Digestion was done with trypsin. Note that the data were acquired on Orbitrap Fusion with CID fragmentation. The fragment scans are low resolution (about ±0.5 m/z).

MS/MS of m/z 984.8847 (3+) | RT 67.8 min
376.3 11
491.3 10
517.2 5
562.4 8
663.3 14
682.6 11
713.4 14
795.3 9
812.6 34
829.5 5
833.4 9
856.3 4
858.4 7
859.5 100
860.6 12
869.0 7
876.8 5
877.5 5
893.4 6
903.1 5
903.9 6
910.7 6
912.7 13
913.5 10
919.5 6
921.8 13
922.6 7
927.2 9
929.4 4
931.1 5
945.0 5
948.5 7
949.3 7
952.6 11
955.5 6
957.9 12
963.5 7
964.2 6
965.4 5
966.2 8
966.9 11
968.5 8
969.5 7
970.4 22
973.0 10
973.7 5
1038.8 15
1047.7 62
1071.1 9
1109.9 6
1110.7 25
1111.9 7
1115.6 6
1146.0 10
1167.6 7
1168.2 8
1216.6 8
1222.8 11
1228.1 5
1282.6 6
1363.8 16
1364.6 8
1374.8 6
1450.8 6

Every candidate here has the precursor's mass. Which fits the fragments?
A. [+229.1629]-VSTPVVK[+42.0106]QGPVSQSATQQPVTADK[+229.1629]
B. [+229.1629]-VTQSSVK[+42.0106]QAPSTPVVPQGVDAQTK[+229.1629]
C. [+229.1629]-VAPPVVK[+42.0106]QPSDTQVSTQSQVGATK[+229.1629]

(A)
Matching b and y ions: 25 for A, 4 for B and 5 for C.

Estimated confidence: very high
Peak assignments:
* 376.3 = y1+
* 491.3 = y2+
* 562.4 = y3+
* 663.3 = y4+
* 859.5 = y6+
* 1115.6 = y8+
* 1216.6 = y9+
* 1374.8 = y11+
* 795.3 = y13++
* 893.4 = y15++
* 921.8 = y16++
* 1071.1 = y18++
* 517.2 = b3+
* 713.4 = b5+
* 812.6 = b6+
* 1110.7 = b8+
* 1167.6 = b9+
* 1363.8 = b11+
* 682.6 = b11++
* 1450.8 = b12+
* 833.4 = b14++
* 869.0 = b15++
* 919.5 = b16++
* 1047.7 = b18++
* 1146.0 = b20++
* 910.7 = b16-H2O++
* 1038.8 = b18-H2O++
* 1222.8 = b22-H2O++
* 913.5 = y16-NH3++ or y16-H2O++
* 860.6 = y6+ 13C
* 1111.9 = b8+ 13C